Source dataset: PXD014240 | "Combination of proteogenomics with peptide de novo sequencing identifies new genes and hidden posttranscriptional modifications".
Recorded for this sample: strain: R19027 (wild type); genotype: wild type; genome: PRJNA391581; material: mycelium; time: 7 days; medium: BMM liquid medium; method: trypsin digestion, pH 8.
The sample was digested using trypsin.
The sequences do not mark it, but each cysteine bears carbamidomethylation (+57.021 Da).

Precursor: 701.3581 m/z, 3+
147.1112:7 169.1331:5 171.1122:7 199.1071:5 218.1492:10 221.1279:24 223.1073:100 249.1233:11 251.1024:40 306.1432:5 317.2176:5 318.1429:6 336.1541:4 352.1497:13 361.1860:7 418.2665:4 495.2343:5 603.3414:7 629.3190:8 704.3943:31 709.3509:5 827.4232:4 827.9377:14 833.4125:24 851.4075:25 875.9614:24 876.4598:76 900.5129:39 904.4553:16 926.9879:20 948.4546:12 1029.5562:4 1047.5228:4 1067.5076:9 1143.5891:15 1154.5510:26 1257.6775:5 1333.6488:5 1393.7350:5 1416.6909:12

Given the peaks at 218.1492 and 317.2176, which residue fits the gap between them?
Spacing 99.0684 -> valine (V), residue mass 99.0684.

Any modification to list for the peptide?
No.

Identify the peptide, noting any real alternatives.
* SYTPPYHLNEPVTNATVAK (prob. 99%)

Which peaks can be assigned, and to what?
y1 (147.1112), VA internal (171.1122), TP internal (199.1071), y2 (218.1492), a2 (223.1073), b2 (251.1024), y3 (317.2176), b3 (352.1497), y4 (418.2665), PPYH internal (495.2343), y6 (603.3414), y7 (704.3943), y15++ (827.4232), y16++ (875.9614), y9 (900.5129), y10 (1029.5562), y11 (1143.5891), y13 (1393.7350)

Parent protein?
Dehydrogenase FUB6 (SMACR_05844, A0A8S8ZIN7), residues 67 to 85.

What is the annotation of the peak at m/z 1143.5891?
The identity of the m/z 1143.5891 peak is y11: the last 11 residues (NEPVTNATVAK), charge 1+.

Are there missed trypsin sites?
No.

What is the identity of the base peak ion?
The signal at m/z 223.1073 is annotated a2: the first 2 residues (SY), charge 1+, minus CO.